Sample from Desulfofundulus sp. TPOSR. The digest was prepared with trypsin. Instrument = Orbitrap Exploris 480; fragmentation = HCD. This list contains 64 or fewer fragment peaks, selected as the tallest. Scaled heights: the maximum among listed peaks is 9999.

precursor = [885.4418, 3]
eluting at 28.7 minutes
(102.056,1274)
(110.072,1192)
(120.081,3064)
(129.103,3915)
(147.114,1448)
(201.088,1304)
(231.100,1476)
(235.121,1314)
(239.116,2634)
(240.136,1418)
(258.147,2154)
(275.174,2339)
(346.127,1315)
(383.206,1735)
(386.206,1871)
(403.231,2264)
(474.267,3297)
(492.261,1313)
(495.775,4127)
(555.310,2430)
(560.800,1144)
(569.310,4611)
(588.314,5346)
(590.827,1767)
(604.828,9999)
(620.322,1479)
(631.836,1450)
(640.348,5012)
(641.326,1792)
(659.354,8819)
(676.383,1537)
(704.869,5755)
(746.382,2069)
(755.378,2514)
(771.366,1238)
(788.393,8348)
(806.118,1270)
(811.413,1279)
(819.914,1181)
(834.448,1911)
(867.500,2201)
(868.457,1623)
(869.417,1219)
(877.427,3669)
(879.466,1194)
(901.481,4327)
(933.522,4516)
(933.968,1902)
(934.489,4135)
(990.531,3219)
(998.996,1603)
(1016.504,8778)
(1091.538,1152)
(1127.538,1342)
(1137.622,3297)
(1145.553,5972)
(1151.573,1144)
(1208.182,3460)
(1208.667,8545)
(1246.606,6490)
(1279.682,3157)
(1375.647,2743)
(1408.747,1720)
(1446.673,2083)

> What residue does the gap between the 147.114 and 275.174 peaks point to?
Between the peaks lies a gap of 128.060, matching glutamine (Q), for which the residue mass is 128.059.

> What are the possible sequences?
* KEPHQTLVGFAAETEDLEANAQQK	99%

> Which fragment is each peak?
y1 = 147.114, y2 = 275.174, y3 = 403.231, y4 = 474.267, y5 = 588.314, y6 = 659.354, y7 = 788.393, y8 = 901.481, y9 = 1016.504, y10 = 1145.553, y11 = 1246.606, y12 = 1375.647, y13 = 1446.673, b2 = 258.147, b4 = 492.261, b5 = 620.322, b7 = 834.448, b8 = 933.522, b9 = 990.531, b9^2+ = 495.775, b10 = 1137.622, b10^2+ = 569.310, b11 = 1208.667, b11^2+ = 604.828, b12 = 1279.682, b12^2+ = 640.348, b13 = 1408.747, b13^2+ = 704.869, b14^2+ = 755.378, b15^2+ = 819.914, b16^2+ = 877.427, b17^2+ = 933.968, y1-H2O = 129.103, y3-NH3 = 386.206, y7-NH3 = 771.366, y10-H2O = 1127.538, b2-H2O = 240.136, b10-NH3^2+ = 560.800, b12-NH3^2+ = 631.836, b14-H2O^2+ = 746.382, b15-NH3^2+ = 811.413, AE internal = 201.088, ET internal = 231.100, PH internal = 235.121, TED internal = 346.127, PHQTLV internal = 676.383, Imm-E = 102.056, Imm-H = 110.072, Imm-F = 120.081

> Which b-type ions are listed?
b2, b4, b5, b7, b8, b9, b10, b11, b12, b13, b14, b15, b16 and b17.

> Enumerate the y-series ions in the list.
y1, y2, y3, y4, y5, y6, y7, y8, y9, y10, y11, y12 and y13.

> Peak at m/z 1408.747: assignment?
The m/z 1408.747 peak is b13, meaning the first 13 residues (KEPHQTLVGFAAE), charge 1+.

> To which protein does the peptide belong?
Coenzyme A biosynthesis bifunctional protein CoaBC (coaBC, A0A1M6BQP6, Desulfofundulus thermosubterraneus), residues 314 to 337.